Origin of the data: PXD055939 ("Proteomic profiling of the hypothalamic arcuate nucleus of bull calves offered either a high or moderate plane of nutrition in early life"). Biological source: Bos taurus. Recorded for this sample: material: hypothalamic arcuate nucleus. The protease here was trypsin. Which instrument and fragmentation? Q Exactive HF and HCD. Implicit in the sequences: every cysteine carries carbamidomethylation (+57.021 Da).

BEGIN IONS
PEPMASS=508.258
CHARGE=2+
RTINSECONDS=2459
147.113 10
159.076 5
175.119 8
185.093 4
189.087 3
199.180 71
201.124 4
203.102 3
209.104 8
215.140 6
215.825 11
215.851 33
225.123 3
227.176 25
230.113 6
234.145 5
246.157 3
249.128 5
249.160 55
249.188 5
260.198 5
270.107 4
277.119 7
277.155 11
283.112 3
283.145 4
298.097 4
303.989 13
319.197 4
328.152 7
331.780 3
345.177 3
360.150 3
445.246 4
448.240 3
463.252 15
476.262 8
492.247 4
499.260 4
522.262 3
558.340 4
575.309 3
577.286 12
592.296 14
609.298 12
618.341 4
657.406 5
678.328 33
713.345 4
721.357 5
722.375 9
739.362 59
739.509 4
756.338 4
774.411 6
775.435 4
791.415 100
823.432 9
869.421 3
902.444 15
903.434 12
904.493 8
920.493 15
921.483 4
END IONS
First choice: LYFETQSK
Posterior probability: 99%
Other contenders: n/a
Elemental formula: C47H70N10O15 | Calculated monoisotopic mass: 1014.5022 Da | Matched intensity: 25% | Bond coverage: 5 of 7 | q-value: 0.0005 | Source protein: Optineurin (OPTN, Q3ZC32) | Position in protein: 84-91 | Organism: Bos taurus | Neutral mass: 1014.501 Da | Residues the ladder does not order: L1-Y2, T5-Q6
What each peak is: 147.113: y1; 234.145: y2; 249.160: a2; 277.155: b2; 345.177: y3-17; 445.246: y4-18; 463.252: y4; 499.260: precursor-18^2; 592.296: y5; 721.357: y6-18; 739.362: y6